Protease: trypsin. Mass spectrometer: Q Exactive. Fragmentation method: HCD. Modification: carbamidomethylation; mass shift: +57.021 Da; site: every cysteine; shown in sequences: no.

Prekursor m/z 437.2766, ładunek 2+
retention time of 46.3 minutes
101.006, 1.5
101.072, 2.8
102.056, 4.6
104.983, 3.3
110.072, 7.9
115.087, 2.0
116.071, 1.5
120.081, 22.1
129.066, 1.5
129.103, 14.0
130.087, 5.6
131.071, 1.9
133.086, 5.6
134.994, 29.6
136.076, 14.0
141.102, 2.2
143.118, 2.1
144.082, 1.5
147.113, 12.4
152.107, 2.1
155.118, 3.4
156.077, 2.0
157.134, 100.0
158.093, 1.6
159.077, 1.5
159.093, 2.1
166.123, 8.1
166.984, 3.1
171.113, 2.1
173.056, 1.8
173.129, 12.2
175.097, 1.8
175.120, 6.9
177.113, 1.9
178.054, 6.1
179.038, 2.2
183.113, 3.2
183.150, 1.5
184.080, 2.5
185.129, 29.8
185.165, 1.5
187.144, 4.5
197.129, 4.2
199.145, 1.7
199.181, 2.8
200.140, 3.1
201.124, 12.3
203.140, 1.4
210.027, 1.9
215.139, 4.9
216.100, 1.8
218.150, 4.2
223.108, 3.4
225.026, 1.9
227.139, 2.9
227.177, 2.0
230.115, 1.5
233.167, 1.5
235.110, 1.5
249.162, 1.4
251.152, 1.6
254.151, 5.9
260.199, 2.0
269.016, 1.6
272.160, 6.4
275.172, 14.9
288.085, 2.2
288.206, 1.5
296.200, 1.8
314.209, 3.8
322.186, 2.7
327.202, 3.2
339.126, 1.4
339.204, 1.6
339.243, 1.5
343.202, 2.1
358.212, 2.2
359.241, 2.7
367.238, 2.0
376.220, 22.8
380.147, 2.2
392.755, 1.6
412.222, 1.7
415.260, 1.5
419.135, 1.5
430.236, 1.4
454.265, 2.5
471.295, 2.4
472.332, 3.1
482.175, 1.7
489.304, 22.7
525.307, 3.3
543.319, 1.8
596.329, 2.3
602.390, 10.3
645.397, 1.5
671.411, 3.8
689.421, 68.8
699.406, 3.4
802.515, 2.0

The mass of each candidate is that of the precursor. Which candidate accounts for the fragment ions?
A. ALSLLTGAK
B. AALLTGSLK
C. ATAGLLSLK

A, that is, ALSLLTGAK.

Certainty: 99%
Annotation: 147.113 = y1+, 218.150 = y2+, 275.172 = y3+, 376.220 = y4+, 489.304 = y5+, 602.390 = y6+, 689.421 = y7+, 185.129 = b2+, 272.160 = b3+, 129.103 = y1-H2O+, 130.087 = y1-NH3+, 200.140 = y2-H2O+, 201.124 = y2-NH3+, 358.212 = y4-H2O+, 471.295 = y5-H2O+, 671.411 = y7-H2O+, 392.755 = y8-H2O++, 254.151 = b3-H2O+, 367.238 = b4-H2O+, 157.134 = a2+, 101.072 = int GA-CO, 129.066 = int GA, 159.077 = int TG, 187.144 = int LT-CO, 197.129 = int LT-H2O, 199.181 = int LL-CO, 215.139 = int LT, 227.177 = int LL, 230.115 = int TGA, 296.200 = int LSL-H2O, 314.209 = int LSL